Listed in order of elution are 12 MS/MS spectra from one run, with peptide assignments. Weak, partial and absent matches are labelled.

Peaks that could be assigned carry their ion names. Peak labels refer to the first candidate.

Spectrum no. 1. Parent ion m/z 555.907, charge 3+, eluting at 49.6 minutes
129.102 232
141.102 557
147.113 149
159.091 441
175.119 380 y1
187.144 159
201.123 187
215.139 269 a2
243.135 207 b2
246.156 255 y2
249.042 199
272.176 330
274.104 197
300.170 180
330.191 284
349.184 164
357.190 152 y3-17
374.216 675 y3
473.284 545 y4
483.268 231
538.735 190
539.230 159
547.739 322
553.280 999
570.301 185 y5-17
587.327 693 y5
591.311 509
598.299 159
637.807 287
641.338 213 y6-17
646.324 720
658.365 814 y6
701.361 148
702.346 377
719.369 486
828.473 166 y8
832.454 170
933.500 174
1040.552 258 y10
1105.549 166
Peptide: IESENPDAVANVQAR with an iron(III) ion in place of three protons (+52.911 Da) (unlocalised), probability 90%
From protein: Meromycolate extension acyl carrier protein (acpM, P9WQF3)

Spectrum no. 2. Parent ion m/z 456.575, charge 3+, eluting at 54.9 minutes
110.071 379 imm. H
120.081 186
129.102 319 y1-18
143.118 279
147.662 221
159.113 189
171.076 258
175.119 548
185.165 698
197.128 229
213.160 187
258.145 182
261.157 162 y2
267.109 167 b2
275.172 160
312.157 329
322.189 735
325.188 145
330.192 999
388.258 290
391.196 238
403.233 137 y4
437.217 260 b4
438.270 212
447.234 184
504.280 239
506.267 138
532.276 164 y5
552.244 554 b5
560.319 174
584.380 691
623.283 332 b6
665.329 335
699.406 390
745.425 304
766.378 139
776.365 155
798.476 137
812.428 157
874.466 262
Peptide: HEVADAIVEAANK selected as M+1, probability 90%
Share of listed intensity explained: 21%; Bond coverage: 7 of 12; From protein: GCN5-related N-acetyltransferase (Rv0730, I6XW38)

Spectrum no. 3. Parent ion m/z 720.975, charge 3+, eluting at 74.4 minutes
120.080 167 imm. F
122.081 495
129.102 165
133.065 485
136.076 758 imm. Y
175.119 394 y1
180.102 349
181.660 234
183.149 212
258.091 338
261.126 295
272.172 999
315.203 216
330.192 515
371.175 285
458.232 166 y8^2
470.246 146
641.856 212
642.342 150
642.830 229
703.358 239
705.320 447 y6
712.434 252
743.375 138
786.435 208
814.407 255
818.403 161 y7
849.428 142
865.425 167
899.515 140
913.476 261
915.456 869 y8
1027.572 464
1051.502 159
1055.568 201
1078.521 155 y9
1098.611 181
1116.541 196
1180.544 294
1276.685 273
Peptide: FAEDDDEPYYPINTEADR selected as M+1, probability 90%
Share of listed intensity explained: 26%; Bond coverage: 5 of 17; From protein: UDP-galactopyranose mutase (glf, P9WIQ1)

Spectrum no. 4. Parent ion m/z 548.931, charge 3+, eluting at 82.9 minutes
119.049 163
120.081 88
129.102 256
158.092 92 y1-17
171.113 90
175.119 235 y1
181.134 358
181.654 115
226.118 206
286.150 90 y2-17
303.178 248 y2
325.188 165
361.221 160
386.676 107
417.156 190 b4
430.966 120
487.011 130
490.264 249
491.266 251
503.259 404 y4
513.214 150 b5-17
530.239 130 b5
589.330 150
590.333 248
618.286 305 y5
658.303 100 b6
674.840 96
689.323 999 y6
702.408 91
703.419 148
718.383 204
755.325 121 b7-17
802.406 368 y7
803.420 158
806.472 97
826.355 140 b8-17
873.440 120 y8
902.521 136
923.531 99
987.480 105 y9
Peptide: QCANLQNAIADAEQR, probability 99%
Share of listed intensity explained: 49%; Bond coverage: 10 of 14; From protein: Keratin, type II cytoskeletal 5 (KRT5, P13647)

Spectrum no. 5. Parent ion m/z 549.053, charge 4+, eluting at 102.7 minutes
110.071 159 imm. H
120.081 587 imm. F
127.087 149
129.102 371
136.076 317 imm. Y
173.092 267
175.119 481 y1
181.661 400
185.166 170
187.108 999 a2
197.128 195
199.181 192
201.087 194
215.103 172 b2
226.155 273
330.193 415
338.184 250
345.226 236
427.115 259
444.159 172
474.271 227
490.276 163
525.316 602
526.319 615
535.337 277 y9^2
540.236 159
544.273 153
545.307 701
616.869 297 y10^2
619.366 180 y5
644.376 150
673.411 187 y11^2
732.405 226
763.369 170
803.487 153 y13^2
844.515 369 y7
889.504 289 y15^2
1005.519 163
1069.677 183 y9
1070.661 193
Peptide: DVAEGDFLIYPKPKPIPHR selected as M+1, probability 99%
Share of listed intensity explained: 40%; Bond coverage: 9 of 18; From protein: Iron-sulfur cluster assembly SufBD family protein Rv1461 (Rv1461, P9WFP7)

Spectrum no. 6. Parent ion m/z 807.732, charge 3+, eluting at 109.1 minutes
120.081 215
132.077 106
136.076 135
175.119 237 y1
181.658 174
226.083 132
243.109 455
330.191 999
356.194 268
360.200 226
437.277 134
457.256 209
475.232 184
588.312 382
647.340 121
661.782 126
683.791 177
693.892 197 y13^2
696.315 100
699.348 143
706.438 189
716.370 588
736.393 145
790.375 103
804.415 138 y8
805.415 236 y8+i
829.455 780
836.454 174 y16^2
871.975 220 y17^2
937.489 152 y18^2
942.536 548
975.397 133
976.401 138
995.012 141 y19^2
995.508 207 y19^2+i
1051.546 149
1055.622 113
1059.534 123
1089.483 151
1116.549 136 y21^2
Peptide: TSDQDMAGLDLRDVVGIVSGSER selected as M+1, probability 90%
Share of listed intensity explained: 20%; Bond coverage: 8 of 22; From protein: Long-chain-fatty-acid--AMP ligase FadD26 (fadD26, P9WQ43)

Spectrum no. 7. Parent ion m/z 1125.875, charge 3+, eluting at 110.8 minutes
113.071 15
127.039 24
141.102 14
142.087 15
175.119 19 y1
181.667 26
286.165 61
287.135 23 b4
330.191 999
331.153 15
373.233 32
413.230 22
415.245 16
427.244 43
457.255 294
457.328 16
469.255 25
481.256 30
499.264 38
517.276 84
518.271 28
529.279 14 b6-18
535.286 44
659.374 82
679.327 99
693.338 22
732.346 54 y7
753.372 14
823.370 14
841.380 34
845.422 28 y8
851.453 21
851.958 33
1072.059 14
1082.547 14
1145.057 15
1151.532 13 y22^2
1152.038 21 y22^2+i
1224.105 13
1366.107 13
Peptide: SAGAIFVGPWSPVSLGDYC[Carbamidomethyl]AGSNHVLPTAGC[Carbamidomethyl]AR selected as M+1, probability 60%

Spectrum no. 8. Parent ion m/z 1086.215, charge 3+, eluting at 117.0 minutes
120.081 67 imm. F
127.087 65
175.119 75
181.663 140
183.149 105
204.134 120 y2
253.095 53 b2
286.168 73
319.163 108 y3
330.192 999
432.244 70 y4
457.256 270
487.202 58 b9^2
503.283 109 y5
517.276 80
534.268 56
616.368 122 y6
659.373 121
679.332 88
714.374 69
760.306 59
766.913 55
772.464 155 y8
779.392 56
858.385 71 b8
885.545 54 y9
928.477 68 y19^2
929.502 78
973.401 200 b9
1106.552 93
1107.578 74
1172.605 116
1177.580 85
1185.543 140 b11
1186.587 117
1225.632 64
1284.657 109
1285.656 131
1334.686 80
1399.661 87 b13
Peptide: DHTYGQGVDIVVDPIGGPTFDDALGVLAIDGK selected as M+2, probability 90%
Share of listed intensity explained: 31%; Bond coverage: 12 of 31; From protein: Possible quinone oxidoreductase (NADPH:quinone oxidoreductase) (Zeta-crystallin) (Rv0149, P96826)

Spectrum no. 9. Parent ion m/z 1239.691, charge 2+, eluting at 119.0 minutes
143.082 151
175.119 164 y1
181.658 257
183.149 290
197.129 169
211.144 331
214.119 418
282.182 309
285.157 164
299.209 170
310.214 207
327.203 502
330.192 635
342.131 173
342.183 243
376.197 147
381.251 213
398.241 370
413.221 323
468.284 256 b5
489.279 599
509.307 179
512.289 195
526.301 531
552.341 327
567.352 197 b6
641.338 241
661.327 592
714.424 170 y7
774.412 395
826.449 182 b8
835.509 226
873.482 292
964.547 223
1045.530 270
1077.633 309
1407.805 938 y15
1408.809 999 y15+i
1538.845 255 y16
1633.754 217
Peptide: VSPLAVQMIMPNGAAAVIGLQLGAR selected as M+1, probability 90%
Share of listed intensity explained: 25%; Bond coverage: 7 of 24; From protein: 3-oxoacyl-[acyl-carrier-protein] synthase 1 (kasA, P9WQD9)

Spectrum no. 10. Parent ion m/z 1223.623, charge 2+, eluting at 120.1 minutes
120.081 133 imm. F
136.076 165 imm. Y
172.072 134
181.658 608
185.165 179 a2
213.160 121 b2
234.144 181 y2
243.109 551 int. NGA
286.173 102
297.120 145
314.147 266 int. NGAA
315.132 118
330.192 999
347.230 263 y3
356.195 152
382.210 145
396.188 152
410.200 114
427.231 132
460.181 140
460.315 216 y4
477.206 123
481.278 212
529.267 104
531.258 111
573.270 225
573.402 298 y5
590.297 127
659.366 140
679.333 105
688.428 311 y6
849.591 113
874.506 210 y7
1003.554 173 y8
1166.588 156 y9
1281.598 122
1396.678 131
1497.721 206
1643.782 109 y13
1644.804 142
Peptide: LVNGAAYLFTNDYEWDLLLSK selected as M+1, probability 80% or LVNGAAYLFTN[Deamidated]DYEWDLLLSK, probability 20%
Either deamidation, or the instrument picked a heavier isotope.
From protein: Adenosine kinase (adoK, P9WID5)

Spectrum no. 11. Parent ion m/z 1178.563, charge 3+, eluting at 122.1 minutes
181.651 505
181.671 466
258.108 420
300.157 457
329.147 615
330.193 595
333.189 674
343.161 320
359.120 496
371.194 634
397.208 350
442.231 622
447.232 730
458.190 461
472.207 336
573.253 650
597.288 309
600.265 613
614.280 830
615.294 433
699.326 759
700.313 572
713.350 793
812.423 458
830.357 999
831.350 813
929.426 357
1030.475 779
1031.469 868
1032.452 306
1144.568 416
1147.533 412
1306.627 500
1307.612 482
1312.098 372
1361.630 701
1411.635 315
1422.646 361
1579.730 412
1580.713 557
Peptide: not identified

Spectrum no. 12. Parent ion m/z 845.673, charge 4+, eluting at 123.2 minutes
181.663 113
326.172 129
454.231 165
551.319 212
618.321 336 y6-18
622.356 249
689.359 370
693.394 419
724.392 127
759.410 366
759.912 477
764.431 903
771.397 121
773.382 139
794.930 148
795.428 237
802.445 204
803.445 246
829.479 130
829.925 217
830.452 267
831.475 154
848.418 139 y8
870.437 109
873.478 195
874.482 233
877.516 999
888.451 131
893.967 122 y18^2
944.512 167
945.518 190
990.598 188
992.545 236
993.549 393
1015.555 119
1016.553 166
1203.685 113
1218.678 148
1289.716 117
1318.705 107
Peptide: LPTGDDHGGGDTLATAIAAALAHGFTVPDAVDFGK selected as M+1, probability 25% or EYPNQVLPEEVRNC[Carbamidomethyl]FADM[Oxidation]AKVAIALGDSAR, probability 25%
More than one peptide fits the precursor and some of the fragments.

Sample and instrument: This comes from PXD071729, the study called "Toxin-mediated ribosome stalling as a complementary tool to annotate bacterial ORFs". Source species: Mycobacterium tuberculosis H37Rv. The protease used was trypsin. Spectra from Orbitrap Eclipse.